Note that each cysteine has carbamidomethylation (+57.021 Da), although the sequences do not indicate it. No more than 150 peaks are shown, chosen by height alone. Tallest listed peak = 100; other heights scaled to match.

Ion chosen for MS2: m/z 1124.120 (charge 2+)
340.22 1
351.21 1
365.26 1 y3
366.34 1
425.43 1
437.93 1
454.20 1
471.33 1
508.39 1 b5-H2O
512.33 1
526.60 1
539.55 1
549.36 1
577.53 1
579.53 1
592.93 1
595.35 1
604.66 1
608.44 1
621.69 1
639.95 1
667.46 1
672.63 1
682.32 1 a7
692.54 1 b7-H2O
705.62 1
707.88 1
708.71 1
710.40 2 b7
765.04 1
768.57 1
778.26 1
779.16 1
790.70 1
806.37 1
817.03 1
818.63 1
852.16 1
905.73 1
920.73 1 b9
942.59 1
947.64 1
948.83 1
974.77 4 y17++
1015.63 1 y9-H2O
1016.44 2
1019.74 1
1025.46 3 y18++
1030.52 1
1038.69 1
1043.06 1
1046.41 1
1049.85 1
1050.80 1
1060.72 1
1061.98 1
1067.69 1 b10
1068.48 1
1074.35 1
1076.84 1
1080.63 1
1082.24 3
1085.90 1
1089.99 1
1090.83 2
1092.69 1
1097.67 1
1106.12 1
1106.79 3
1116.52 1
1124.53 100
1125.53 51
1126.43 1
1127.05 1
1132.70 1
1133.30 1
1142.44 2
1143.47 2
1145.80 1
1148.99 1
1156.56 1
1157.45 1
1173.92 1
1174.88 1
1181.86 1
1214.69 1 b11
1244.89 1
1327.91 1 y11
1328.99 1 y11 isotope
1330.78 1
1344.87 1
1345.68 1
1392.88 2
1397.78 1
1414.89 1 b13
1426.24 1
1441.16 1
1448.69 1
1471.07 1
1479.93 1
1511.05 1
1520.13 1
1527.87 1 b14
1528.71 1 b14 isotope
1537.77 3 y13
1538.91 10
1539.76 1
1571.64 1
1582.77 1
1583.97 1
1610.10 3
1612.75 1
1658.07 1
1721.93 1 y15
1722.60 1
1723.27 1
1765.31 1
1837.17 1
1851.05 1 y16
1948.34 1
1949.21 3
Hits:
- TPTPEIAPLFFEALELLFKA, probable
Cleavages seen: 11 of 19; Observed mass: 2246.225 Da

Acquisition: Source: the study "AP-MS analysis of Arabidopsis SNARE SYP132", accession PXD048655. The material is from Arabidopsis thaliana. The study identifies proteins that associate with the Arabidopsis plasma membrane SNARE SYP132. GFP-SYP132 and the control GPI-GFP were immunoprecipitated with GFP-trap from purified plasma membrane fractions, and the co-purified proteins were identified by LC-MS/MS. Recorded for this sample: material: plasma membrane fraction, GFP-trap co-immunoprecipitate. Protein digestion was performed with trypsin. The measurements used LTQ Orbitrap Elite as the mass spectrometer and CID for fragmentation. The fragment scans are low resolution (about ±0.5 m/z).